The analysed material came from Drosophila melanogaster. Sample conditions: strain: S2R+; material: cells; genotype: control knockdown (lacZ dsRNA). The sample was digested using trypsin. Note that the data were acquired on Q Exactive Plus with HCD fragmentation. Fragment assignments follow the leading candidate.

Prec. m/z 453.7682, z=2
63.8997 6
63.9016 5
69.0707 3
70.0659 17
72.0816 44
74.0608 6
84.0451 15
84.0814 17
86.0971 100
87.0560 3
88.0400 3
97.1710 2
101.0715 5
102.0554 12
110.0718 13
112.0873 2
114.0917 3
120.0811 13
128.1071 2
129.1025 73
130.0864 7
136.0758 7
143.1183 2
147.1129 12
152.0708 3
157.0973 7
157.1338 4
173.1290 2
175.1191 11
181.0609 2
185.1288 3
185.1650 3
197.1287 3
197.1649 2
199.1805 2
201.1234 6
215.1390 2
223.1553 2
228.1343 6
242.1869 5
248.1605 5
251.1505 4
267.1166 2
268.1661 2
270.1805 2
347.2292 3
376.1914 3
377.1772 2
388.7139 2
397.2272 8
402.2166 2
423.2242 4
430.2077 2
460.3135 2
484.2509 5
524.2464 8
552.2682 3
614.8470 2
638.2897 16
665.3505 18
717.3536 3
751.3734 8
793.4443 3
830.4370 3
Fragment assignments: 147.1129: y1 +K, 423.2242: y3 +FE, 552.2682: y4 +E, 665.3505: y5 +L, 793.4443: y6 +K, 397.2272: y6^2+, 242.1869: b2 +LK, 129.1025: y1-18, 130.0864: y1-17, 388.7139: y6-17^2+, 84.0451: immonium E-18, 84.0814: immonium K-17, 86.0971: immonium L/I, 102.0554: immonium E, 120.0811: immonium F
Suggested sequence: LKLEFEK
Estimated confidence: uncertain, 50%
Competing matches: IKLEFEK (uncertain, 50%)
Observed mass: 905.522 Da